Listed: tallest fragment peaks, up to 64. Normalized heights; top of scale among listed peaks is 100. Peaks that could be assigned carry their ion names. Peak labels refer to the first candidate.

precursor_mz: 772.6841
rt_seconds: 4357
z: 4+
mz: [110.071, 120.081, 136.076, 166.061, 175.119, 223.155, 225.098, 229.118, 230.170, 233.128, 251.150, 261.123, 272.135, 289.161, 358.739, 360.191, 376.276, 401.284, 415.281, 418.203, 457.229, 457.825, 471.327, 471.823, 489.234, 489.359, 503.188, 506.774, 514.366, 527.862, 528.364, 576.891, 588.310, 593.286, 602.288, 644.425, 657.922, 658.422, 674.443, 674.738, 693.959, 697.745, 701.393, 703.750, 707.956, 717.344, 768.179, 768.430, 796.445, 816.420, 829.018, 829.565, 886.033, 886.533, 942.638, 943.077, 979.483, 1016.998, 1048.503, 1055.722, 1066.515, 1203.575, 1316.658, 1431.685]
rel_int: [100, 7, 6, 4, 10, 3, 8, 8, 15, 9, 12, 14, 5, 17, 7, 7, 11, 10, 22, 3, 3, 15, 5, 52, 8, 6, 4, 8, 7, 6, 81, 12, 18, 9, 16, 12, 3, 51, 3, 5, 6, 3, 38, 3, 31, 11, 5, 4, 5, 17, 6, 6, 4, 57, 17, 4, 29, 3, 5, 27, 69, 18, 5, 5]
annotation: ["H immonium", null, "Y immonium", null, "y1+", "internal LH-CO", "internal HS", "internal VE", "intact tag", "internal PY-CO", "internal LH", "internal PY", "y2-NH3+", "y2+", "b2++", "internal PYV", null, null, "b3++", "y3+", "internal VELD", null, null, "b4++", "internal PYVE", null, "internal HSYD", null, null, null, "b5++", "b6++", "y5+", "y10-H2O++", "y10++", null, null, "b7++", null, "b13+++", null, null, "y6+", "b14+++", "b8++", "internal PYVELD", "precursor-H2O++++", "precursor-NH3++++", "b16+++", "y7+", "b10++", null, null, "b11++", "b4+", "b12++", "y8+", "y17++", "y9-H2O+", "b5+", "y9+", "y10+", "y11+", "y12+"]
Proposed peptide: [TMT6plex]-EK[TMT6plex]LILPYVELDLHSYDLGIENR (98%)
Modifications: a TMT 6/10/11-plex tag on the N-terminus and a TMT 6/10/11-plex tag on K2
Monoisotopic mass: 3086.7058 Da
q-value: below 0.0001
Protein: Isocitrate dehydrogenase [NADP] cytoplasmic (Idh1, O88844)
Taxon: Mus musculus
Precursor neutral mass: 3086.707 Da
Residues the ladder does not order: E1-K2, E9-L10, G18-I19

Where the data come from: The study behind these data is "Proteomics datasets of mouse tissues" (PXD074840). Species sampled: Mus musculus. Recorded for this sample: strain: C57BL/6N; sex: male and female mixed in TMT set. The digesting enzyme was trypsin. Run on Orbitrap Exploris 240, fragmented with HCD.